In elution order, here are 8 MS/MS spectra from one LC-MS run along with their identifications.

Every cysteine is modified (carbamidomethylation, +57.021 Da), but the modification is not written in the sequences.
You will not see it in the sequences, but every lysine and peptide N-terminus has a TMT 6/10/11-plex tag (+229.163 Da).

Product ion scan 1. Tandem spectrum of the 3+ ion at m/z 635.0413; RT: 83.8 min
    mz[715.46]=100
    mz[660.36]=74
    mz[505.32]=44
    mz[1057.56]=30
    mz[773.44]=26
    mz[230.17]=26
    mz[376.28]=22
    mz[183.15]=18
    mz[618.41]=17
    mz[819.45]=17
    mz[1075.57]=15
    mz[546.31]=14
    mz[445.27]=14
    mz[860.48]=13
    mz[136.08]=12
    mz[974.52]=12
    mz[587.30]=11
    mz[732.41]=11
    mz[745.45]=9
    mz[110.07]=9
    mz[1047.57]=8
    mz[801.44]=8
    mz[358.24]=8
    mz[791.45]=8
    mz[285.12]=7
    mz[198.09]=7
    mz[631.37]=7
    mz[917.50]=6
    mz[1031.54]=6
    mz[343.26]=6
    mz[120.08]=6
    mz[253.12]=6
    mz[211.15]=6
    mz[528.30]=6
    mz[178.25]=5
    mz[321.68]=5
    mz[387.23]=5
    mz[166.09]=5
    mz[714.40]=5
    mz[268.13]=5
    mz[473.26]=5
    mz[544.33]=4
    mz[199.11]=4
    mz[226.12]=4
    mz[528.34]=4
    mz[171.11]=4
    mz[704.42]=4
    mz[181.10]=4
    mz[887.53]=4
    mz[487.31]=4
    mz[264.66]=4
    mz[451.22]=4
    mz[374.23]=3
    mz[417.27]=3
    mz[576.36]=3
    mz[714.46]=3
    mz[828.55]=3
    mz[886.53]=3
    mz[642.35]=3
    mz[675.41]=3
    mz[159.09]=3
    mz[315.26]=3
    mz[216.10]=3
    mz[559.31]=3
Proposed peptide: GSATNLSGGTIPIEK
Reliability: firm
Bond coverage: 13 of 14
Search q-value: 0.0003
Marked peaks:
mz,ion
715.46,y4
660.36,b5
505.32,y2
1057.56,b10-H2O
773.44,b6
230.17,cleaved tag
376.28,y1
183.15,internal IP-CO
618.41,y3
1075.57,b10
546.31,b4
445.27,b3
860.48,b7
974.52,b9
745.45,a6
1047.57,a10
358.24,y4++
198.09,internal TN-H2O
917.50,b8
211.15,internal IP
528.30,b4-H2O
487.31,y2-H2O
374.23,b2
417.27,a3
828.55,y5
642.35,b5-H2O
216.10,internal TN

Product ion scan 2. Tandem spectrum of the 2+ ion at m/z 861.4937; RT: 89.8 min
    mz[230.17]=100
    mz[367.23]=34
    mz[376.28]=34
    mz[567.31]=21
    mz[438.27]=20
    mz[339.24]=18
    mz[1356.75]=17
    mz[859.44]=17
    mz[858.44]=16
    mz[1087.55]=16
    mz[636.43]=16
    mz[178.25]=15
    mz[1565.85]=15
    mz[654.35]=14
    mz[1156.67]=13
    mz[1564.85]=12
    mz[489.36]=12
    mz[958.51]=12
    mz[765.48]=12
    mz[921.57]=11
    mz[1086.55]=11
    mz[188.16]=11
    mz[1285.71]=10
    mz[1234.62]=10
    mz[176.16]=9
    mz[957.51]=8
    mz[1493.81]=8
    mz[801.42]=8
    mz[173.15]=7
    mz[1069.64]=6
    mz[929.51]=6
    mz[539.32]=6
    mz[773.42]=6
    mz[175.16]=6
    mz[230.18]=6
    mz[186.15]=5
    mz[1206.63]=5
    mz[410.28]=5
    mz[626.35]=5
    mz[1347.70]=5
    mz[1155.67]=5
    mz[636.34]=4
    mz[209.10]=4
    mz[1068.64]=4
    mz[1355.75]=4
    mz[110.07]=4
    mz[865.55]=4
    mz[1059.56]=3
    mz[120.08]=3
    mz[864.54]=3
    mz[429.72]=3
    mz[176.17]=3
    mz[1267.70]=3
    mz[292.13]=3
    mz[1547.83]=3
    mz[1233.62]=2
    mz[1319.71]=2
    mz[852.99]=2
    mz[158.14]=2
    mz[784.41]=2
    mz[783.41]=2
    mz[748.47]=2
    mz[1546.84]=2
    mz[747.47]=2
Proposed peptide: HAESFGVEFLK
Reliability: firm
Bond coverage: 10 of 10
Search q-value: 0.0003
Marked peaks:
mz,ion
230.17,cleaved tag
367.23,b1
376.28,y1
567.31,b3
438.27,b2
339.24,a1
859.44,b6 isotope
858.44,b6
636.43,y3
654.35,b4
489.36,y2
765.48,y4
921.57,y6
1086.55,b8
957.51,b7
801.42,b5
929.51,a7
539.32,a3
773.42,a5
410.28,a2
626.35,a4
1155.67,y8
636.34,b4-H2O
1068.64,y7
1355.75,y10
110.07,imm(H)
120.08,imm(F)
864.54,y5
429.72,b6++
292.13,internal SFG
1233.62,b9
783.41,b5-H2O
747.47,y4-H2O

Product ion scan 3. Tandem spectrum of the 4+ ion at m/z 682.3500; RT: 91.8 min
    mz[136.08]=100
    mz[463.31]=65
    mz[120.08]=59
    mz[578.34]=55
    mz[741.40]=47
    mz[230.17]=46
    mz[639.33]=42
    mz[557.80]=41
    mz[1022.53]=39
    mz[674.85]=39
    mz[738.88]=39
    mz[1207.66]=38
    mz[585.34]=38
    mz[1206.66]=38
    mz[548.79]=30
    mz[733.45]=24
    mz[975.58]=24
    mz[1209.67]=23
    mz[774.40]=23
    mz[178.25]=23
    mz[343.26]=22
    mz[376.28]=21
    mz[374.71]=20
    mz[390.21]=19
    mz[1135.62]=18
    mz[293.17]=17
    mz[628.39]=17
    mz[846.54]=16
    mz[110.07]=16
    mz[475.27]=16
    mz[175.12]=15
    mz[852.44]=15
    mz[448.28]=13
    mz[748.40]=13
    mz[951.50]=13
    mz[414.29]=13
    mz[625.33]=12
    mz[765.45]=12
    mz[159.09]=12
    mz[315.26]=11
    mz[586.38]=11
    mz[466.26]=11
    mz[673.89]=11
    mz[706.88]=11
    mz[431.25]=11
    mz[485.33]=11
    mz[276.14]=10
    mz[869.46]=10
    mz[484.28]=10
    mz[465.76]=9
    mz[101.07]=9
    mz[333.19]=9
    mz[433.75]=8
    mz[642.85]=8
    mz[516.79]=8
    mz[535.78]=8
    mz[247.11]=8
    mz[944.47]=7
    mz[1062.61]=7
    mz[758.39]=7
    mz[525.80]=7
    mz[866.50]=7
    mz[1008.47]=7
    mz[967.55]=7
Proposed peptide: IIGDHTTM[+15.9949]YAQAYFQYDSK
Reliability: firm
Bond coverage: 15 of 18
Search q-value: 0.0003
Marked peaks:
mz,ion
136.08,imm(Y)
463.31,y2
120.08,imm(F)
578.34,y3
741.40,y4
230.17,cleaved tag
639.33,b9++
557.80,b8++
674.85,b10++
738.88,b11++
548.79,b8-H2O++
774.40,b12++
343.26,b1
376.28,y1
628.39,b4
110.07,imm(H)
475.27,b7-H2O++
852.44,y5-NH3
765.45,b5
315.26,a1
276.14,internal FQ
869.46,y5
484.28,b7++
101.07,imm(Q)
433.75,b6++
866.50,b6
967.55,b7

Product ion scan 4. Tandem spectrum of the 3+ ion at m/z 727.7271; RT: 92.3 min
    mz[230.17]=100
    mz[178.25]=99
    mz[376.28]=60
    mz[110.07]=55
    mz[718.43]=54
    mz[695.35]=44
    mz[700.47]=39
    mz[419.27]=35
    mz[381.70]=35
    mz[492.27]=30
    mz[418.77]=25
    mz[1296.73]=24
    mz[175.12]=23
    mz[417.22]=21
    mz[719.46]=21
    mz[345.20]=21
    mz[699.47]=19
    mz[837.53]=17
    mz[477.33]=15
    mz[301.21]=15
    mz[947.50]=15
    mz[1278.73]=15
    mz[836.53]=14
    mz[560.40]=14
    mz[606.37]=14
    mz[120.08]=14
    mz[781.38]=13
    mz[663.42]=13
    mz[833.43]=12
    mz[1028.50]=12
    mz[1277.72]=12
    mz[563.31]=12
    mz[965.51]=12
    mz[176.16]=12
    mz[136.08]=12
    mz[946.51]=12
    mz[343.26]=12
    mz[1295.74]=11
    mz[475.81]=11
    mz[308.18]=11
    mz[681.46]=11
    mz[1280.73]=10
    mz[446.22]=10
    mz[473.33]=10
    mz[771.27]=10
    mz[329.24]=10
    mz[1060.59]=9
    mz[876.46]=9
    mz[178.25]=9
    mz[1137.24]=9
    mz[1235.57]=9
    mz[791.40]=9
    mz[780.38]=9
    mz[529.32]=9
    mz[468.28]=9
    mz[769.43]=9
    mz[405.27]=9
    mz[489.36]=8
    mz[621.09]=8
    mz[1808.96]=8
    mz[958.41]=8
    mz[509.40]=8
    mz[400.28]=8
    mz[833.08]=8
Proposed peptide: HTFM[+15.9949]AILCNEIETK
Reliability: firm
Bond coverage: 9 of 13
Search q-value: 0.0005
Marked peaks:
mz,ion
230.17,cleaved tag
376.28,y1
110.07,imm(H)
381.70,b4++
417.22,b5++
719.46,y4
477.33,y2
606.37,y3
120.08,imm(F)
833.43,b5
946.51,b6
308.18,b3++
468.28,b2
769.43,b5-CH4SO

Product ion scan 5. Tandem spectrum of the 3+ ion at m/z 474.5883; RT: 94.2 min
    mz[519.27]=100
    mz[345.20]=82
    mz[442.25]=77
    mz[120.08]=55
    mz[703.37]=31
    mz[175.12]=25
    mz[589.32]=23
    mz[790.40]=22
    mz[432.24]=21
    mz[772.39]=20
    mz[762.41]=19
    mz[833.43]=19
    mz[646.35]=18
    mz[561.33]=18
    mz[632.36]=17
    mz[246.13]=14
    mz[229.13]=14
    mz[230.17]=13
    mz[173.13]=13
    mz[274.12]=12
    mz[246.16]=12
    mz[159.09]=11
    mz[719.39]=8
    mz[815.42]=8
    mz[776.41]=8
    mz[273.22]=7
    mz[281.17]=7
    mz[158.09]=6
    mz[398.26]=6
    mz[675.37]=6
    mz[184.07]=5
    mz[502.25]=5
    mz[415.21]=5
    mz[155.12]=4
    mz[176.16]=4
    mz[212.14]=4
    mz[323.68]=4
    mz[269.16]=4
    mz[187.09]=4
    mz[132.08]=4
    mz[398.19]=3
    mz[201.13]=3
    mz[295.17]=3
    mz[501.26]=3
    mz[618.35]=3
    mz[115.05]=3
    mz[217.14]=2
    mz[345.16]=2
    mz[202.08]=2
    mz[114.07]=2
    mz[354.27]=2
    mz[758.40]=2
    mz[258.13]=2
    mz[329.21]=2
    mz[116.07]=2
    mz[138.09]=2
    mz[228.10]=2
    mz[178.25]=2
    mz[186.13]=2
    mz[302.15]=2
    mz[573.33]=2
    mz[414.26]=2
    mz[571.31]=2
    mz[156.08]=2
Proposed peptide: DPFGGSISWAR
Reliability: firm
Bond coverage: 10 of 10
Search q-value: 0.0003
Marked peaks:
mz,ion
519.27,y4
345.20,b1
442.25,b2
120.08,imm(F)
703.37,b5
175.12,y1
589.32,b3
790.40,b6
432.24,y3
772.39,b6-H2O
762.41,a6
833.43,y8
646.35,b4
561.33,a3
632.36,y5
246.13,internal SW-CO
229.13,y2-NH3
230.17,cleaved tag
173.13,internal SI-CO
274.12,internal SW
246.16,y2
159.09,imm(W)
719.39,y6
815.42,y8-H2O
776.41,y7
158.09,y1-NH3
675.37,a5
184.07,internal GGS-H2O
502.25,y4-NH3
415.21,y3-NH3
201.13,internal SI
501.26,y4-H2O
618.35,a4
115.05,internal GG
345.16,internal SWA
202.08,internal GGS
758.40,y7-H2O
258.13,internal WA
302.15,internal PFG
414.26,a2
571.31,b3-H2O

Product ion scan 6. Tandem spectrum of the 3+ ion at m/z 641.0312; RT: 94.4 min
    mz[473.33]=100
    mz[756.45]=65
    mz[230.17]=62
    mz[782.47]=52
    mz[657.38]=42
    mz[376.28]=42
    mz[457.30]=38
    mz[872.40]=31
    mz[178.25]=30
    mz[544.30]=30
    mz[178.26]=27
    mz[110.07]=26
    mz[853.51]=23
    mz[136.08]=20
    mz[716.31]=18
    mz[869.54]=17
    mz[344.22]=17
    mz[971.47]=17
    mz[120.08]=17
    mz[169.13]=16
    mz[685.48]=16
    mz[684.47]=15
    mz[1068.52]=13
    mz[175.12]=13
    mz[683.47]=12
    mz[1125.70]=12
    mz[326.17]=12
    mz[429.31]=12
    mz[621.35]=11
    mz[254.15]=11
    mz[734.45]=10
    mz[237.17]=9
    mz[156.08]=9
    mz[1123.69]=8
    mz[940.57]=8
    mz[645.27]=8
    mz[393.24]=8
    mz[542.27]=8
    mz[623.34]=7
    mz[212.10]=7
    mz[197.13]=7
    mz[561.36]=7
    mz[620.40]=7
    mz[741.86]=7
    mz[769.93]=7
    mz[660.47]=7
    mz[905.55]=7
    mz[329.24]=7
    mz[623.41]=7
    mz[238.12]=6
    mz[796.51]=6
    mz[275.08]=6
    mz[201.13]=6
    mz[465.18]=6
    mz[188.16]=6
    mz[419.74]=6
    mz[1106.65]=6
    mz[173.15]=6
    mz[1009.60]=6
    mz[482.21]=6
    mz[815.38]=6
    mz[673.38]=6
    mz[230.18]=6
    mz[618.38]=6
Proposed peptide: QADLVIASCGGFPK
Reliability: firm
Bond coverage: 9 of 13
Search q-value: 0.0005
Marked peaks:
mz,ion
473.33,y2
756.45,b5
230.17,cleaved tag
657.38,b4
376.28,y1
544.30,b3
869.54,b6
120.08,imm(F)
734.45,y5
237.17,y2++
940.57,b7
620.40,y3
275.08,internal CGG
1009.60,b8-H2O

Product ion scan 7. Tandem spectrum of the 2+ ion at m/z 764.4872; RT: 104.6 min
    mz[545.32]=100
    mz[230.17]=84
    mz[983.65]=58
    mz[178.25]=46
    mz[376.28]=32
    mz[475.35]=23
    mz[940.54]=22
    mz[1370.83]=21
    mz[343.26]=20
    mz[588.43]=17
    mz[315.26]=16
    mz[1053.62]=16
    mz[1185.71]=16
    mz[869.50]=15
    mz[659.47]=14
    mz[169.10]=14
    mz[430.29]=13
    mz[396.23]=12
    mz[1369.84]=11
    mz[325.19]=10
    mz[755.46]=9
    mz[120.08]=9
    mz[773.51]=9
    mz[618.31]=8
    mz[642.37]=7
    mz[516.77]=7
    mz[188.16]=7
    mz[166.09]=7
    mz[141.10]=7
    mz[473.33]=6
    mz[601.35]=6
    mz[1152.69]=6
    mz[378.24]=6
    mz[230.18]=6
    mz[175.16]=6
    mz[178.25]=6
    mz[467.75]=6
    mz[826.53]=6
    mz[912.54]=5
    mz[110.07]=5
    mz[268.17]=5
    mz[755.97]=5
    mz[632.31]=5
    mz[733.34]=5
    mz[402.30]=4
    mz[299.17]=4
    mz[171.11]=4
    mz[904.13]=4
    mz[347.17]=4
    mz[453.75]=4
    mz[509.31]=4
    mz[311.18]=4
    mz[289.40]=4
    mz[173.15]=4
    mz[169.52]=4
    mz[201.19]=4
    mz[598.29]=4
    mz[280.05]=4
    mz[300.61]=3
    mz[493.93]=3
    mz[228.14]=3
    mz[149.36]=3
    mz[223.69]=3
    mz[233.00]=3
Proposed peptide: ISDPLNALVK
Reliability: firm
Bond coverage: 9 of 9
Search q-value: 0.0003
Marked peaks:
mz,ion
545.32,b3
230.17,cleaved tag
983.65,y7
376.28,y1
475.35,y2
940.54,b7
343.26,b1
588.43,y3
315.26,a1
1053.62,b8
1185.71,y9
869.50,b6
659.47,y4
430.29,b2
396.23,internal PLNA
325.19,internal PLN
755.46,b5
773.51,y5
642.37,b4
1152.69,b9
912.54,a7
755.97,parent-NH3++
402.30,a2
299.17,internal LNA
509.31,internal PLNAL
228.14,internal LN

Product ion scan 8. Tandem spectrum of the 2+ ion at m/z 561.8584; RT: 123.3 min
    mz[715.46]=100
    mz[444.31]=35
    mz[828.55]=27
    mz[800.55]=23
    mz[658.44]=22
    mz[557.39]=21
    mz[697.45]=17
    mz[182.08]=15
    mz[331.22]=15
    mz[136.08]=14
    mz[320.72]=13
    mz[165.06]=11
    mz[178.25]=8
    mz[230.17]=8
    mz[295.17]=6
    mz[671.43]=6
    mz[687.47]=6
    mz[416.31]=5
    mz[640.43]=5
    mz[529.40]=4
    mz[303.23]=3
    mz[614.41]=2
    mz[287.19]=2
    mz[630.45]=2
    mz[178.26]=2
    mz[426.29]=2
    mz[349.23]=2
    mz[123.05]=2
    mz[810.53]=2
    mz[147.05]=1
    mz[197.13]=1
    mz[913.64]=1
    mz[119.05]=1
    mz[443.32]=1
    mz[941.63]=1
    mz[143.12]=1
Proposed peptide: TILTGLLY
Reliability: firm
Bond coverage: 7 of 7
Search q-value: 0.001
Marked peaks:
mz,ion
715.46,b5
444.31,b2
828.55,b6
800.55,a6
658.44,b4
557.39,b3
697.45,b5-H2O
182.08,y1
331.22,b1
136.08,imm(Y)
230.17,cleaved tag
295.17,y2
687.47,a5
416.31,a2
640.43,b4-H2O
529.40,a3
303.23,a1
630.45,a4
426.29,b2-H2O
810.53,b6-H2O
913.64,a7
941.63,b7

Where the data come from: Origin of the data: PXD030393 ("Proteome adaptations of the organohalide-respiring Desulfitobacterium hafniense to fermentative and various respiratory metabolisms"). This sample is of Desulfitobacterium hafniense DCB-2 origin. Sample conditions: strain: DCB-2; material: cells; extract: OFF-Gel peptide fraction; fraction: 05. The protease used was trypsin. Acquired on Orbitrap Fusion Lumos with HCD.